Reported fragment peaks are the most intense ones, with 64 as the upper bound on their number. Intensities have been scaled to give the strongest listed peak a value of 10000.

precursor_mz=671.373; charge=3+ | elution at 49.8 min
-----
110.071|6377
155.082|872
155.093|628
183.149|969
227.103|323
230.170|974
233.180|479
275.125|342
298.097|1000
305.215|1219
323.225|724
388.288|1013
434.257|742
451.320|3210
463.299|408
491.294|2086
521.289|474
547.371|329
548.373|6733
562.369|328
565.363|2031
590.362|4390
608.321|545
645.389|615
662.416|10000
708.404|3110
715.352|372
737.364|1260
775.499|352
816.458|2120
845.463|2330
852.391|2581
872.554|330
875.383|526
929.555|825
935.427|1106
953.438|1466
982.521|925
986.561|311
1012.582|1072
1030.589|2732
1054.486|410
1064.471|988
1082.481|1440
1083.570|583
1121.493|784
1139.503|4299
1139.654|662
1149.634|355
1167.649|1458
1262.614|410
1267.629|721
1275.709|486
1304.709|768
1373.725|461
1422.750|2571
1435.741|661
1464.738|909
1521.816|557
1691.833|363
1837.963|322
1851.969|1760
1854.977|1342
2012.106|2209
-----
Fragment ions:
110.071  imm(H)
227.103  PE internal
275.125  HH internal
298.097  HC[Carbamidomethyl] internal
305.215  whole tag
451.320  y1
463.299  a1
491.294  b1
548.373  y2
562.369  a2
590.362  b2
708.404  y3
715.352  PEITHH internal
816.458  b4
845.463  y4
982.521  y5
1012.582  b6-H2O
1030.589  b6
1083.570  y6
1139.654  a7
1149.634  b7-H2O
1167.649  b7
1304.709  b8
1422.750  y9
1464.738  b9
1521.816  y10
2012.106  p
Match: [TMTpro]-WVPEITHHC[Carbamidomethyl]PK[TMTpro] [0.99]
Mods: a TMTpro tag on the N-terminus, carbamidomethylation on C9 and a TMTpro tag on K11 | Elemental formula: C80[13C]14H144N20[15N]4O22S | Monoisotopic mass: 2011.0959 Da | Explained intensity: 53% | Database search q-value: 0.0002 | Residues whose order the peaks leave open: P3-E4
Another precursor seems to contribute: [TMTpro]-ESSEDTEGPLPNK[TMTpro] [z=3] - b2 521.289, y2 565.363, b3 608.321, y3 662.416, b4 737.364, y4 775.499, b5 852.391, y5 872.554, b6 953.438, b7 1082.481, b8 1139.503

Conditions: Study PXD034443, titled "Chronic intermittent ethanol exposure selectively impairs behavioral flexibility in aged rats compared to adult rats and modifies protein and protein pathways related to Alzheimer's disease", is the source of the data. organism=Rattus norvegicus. Proteins were proteolysed with trypsin. Measurements were performed with Q Exactive HF as the instrument.